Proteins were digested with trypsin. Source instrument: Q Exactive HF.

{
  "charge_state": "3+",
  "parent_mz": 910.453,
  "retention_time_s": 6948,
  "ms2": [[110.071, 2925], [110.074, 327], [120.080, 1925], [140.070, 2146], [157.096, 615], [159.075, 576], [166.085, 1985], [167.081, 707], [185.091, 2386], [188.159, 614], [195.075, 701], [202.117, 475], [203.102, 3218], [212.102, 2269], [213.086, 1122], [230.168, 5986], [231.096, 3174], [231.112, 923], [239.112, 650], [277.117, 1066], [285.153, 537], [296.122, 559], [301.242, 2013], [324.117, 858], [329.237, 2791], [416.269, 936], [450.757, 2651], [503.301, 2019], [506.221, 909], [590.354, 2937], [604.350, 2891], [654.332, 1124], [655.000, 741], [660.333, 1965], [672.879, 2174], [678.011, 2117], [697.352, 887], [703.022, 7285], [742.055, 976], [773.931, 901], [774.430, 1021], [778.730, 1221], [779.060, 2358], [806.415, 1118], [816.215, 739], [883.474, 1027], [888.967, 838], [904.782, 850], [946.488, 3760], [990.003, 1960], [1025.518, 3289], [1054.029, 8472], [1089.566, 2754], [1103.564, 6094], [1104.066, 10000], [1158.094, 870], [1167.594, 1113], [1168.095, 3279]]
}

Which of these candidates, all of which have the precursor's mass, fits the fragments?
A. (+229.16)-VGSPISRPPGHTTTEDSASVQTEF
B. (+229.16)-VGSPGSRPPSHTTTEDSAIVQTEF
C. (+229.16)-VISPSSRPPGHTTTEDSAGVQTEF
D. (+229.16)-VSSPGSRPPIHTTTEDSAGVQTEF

The answer is D.

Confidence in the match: 99%
Ions assigned: 110.07 is Imm-H, 120.08 is Imm-F, 157.10 is internal-GV, 159.08 is internal-SA, 166.09 is y1, 167.08 is internal-SP-H2O, 185.09 is internal-SP, 203.10 is internal-TT, 213.09 is internal-TE-H2O, 230.17 is tag ion, 231.10 is internal-TE, 239.11 is internal-HT, 277.12 is y2-H2O, 285.15 is internal-GVQ, 301.24 is a1, 329.24 is b1, 416.27 is b2, 450.76 is b7(2+), 503.30 is b3, 506.22 is y4-H2O, 604.35 is b10(2+), 672.88 is b11(2+), 773.93 is b13(2+), 774.43 is b13(2+) isotope, 883.47 is b7-NH3, 888.97 is b15(2+), 904.78 is parent-NH3(3+), 946.49 is b16(2+), 990.00 is b17(2+), 1025.52 is b18(2+), 1054.03 is b19(2+), 1103.56 is b20(2+), 1104.07 is b20(2+) isotope, 1167.59 is b21(2+)